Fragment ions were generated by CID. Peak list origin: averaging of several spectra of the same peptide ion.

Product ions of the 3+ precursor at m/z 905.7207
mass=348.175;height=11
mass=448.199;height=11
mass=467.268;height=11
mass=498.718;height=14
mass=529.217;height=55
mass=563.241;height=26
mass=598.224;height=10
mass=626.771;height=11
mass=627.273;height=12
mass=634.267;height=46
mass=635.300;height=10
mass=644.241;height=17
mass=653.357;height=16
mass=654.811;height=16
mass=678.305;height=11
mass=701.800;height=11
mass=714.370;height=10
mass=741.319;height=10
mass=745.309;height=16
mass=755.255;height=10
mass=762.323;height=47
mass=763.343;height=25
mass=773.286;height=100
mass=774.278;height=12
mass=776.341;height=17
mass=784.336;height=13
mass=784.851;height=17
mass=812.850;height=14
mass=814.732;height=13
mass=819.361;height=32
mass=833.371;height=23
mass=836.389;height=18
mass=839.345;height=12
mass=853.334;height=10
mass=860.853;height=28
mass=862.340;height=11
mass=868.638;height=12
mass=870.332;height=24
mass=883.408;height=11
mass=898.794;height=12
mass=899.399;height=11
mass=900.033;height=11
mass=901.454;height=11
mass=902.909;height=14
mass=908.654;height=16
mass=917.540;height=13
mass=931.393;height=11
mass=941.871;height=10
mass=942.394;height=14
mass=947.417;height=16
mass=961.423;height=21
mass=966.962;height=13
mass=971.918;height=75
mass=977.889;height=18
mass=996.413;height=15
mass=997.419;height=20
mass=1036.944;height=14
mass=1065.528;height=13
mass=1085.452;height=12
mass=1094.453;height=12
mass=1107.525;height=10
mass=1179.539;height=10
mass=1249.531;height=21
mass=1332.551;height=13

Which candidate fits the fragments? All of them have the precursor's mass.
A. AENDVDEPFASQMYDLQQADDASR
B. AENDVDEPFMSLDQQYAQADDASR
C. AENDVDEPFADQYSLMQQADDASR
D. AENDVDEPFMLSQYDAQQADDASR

Answer: B
Ion types: b and y; matched: 9 for A, 14 for B, 9 for C and 11 for D.

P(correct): 0.99
Ion assignments: y4 = 448.199; y9²⁺ = 498.718; b5 = 529.217; y5 = 563.241; y11²⁺ = 626.771; y11²⁺ iso1 = 627.273; y6 = 634.267; b6 = 644.241; y7-NH3 = 745.309; b7-H2O = 755.255; y7 = 762.323; b7 = 773.286; b7 iso1 = 774.278; y14²⁺ = 784.336; y8 = 833.371; b8 = 870.332; precursor-NH3³⁺ = 900.033; y17²⁺ = 971.918; y9 = 996.413; y19-NH3²⁺ = 1085.452; y22-NH3²⁺ = 1249.531